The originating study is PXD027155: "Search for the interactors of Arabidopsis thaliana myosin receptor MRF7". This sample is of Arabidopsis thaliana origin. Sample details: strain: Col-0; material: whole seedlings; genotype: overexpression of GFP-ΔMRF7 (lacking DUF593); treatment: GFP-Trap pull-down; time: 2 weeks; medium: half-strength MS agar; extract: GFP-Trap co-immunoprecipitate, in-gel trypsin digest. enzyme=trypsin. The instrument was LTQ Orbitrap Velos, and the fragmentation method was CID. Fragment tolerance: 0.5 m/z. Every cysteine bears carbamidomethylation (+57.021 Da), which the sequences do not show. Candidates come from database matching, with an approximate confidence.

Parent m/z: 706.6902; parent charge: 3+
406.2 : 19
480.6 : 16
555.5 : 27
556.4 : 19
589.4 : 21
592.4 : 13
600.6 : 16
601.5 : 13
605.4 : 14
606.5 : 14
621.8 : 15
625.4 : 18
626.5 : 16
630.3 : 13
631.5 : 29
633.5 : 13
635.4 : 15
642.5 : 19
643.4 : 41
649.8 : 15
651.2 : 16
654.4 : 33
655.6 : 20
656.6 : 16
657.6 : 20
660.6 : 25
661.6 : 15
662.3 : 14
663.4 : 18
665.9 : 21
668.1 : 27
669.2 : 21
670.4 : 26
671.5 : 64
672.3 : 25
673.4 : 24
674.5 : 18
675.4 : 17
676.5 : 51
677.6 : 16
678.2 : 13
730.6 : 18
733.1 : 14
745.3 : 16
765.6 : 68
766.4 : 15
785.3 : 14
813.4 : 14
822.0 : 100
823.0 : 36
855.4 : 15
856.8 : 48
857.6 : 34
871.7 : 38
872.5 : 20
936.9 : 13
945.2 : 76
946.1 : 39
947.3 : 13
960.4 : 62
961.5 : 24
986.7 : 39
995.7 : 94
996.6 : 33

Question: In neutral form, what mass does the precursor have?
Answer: (m/z − 1.00728) × 3 = 2117.049 Da.

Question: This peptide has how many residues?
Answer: Its length is 18 residues.

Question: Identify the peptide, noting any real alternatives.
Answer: KTFVIASNCHPQTIDVCK
Probability correct: 99%

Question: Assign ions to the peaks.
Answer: {"y3": 406.2, "y8": 960.4, "y13++": 765.6, "y14++": 822.0, "y15++": 871.7, "y16++": 945.2, "y17++": 995.7, "b5": 589.4, "b15++": 856.8, "b17++": 986.7, "y8 13C": 961.5}

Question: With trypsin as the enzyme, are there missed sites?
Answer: Missed sites: 1, after K1.